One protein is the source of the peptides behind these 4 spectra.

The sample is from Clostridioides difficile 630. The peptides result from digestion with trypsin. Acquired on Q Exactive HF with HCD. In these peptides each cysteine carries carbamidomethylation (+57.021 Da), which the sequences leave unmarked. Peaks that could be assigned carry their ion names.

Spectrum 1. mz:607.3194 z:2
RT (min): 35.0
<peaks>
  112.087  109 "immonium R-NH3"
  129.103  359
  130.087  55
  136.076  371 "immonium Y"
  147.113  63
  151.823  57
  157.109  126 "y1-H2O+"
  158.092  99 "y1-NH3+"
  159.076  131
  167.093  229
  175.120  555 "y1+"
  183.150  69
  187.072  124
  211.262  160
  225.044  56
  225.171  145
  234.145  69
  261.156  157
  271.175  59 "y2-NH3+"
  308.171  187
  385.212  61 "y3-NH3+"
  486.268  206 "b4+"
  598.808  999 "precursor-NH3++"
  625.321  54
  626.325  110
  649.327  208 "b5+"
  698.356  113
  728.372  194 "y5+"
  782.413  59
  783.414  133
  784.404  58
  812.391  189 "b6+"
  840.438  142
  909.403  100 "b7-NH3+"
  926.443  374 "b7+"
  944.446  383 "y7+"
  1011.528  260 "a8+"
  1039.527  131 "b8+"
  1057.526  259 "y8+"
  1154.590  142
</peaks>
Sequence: RISEYYNLR
Conf.: 99%

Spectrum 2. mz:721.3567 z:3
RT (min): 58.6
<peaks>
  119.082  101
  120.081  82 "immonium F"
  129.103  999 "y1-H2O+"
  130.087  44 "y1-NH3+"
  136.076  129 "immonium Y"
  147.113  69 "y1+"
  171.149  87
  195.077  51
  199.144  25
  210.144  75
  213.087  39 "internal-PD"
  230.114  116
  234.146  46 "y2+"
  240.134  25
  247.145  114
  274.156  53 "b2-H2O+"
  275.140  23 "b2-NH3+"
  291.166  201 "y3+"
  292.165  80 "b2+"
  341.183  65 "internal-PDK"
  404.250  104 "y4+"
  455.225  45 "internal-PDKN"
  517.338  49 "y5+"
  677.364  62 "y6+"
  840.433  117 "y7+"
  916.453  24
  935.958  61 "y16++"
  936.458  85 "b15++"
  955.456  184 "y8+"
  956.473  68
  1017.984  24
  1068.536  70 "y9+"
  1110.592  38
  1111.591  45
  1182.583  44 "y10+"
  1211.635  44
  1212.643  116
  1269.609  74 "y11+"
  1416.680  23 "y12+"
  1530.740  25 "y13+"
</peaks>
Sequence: KYPDKNFSNLDYCLIGSK
Conf.: 99%

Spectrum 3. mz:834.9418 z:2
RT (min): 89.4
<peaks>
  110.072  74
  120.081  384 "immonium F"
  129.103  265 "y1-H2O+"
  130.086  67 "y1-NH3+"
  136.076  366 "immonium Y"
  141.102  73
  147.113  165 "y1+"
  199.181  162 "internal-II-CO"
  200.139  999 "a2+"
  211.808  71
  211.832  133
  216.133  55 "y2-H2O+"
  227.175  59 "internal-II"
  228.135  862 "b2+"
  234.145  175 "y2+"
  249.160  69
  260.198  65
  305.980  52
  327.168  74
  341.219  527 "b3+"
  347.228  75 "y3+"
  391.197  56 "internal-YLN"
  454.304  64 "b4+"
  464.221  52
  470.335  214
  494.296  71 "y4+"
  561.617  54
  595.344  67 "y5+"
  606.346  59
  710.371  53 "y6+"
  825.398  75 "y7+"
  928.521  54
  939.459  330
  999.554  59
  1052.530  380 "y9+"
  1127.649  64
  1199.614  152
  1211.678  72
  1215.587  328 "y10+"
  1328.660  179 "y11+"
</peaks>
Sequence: NIILYLNDDTFISK
Conf.: 99%

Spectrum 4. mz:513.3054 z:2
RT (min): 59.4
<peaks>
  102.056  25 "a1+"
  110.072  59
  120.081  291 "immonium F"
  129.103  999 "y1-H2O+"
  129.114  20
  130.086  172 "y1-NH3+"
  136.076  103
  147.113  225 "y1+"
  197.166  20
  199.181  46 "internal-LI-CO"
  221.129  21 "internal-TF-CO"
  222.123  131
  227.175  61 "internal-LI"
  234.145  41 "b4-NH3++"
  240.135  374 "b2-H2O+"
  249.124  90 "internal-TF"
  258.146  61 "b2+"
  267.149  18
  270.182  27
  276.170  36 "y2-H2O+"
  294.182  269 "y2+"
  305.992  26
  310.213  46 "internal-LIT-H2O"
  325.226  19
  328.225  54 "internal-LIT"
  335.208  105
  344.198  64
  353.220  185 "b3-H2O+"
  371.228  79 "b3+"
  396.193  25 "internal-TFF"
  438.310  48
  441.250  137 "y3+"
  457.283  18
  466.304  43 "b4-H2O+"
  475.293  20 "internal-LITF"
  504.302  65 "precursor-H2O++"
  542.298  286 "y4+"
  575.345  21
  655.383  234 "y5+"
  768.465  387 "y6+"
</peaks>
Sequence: EKLITFFK
Conf.: 99%

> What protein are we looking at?
Exosporium glycoprotein (bclA1, Q18D69).

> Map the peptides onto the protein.
NIILYLNDDTFISK (3-16), KYPDKNFSNLDYCLIGSK (17-34), EKLITFFK (42-49), RISEYYNLR (88-96).

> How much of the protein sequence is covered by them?
Sequence coverage: 49/693 residues, 7%.